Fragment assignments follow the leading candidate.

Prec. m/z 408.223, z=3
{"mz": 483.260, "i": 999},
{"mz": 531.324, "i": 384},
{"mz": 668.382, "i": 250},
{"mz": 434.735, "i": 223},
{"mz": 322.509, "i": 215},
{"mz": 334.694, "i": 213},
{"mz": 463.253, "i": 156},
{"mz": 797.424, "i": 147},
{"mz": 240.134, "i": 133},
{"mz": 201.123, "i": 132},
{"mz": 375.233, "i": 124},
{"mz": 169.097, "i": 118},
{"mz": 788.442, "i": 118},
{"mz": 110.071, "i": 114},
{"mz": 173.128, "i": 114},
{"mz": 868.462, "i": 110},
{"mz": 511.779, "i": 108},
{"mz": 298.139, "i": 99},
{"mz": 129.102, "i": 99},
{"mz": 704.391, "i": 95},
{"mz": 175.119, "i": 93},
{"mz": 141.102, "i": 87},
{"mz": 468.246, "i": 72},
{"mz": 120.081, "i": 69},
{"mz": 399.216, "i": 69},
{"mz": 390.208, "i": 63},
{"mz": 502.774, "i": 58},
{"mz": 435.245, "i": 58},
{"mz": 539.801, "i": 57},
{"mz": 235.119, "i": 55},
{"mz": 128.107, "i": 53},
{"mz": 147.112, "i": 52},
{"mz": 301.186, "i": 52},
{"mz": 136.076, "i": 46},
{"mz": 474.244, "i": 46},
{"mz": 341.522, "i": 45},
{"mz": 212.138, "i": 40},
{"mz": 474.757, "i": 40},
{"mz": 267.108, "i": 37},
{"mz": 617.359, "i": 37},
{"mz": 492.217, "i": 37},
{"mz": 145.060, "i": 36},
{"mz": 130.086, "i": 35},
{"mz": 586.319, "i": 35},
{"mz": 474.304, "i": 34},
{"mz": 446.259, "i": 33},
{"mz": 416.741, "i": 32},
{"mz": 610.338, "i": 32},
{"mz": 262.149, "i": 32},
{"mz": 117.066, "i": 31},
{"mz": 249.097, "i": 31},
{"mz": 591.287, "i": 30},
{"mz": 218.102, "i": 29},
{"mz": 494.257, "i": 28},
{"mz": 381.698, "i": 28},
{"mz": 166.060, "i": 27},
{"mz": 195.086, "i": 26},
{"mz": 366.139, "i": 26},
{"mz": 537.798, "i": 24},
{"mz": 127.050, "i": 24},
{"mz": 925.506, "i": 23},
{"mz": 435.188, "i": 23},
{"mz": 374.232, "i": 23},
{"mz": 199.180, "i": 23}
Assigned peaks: 175.12: y_1 +R | 262.15: y_2 +S | 375.23: y_3 +L | 474.30: y_4 +V | 531.32: y_5 +G | 668.38: y_6 +H | 334.69: y_6(2+) | 797.42: y_7 +E | 399.22: y_7(2+) | 868.46: y_8 +A | 434.74: y_8(2+) | 483.26: y_9(2+) +P | 322.51: y_9(3+) | 539.80: y_10(2+) +L | 145.06: b_2 +GS | 390.21: y_7-H2O(2+) | 127.05: b_2-H2O | 240.13: b_3-H2O | 117.07: a_2 | 141.10: internal PA-CO | 169.10: internal PA | 173.13: internal SL-CO | 195.09: internal HG | 201.12: internal SL | 249.10: internal EH-H2O | 267.11: internal EH | 298.14: internal PAE | 492.22: internal PAEHG | 591.29: internal PAEHGV | 110.07: imm(H)
Ranked matches:
1) GSLPAEHGVLSR 99%
Chemical formula: C52H87N17O17
Share of listed intensity explained: 70%
From protein: Cyclic AMP-responsive element-binding protein 3 (CREB3, O43889)
Species: Homo sapiens

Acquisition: Species of origin: Homo sapiens. The protease here was trypsin. The technique used to fragment the peptides was HCD.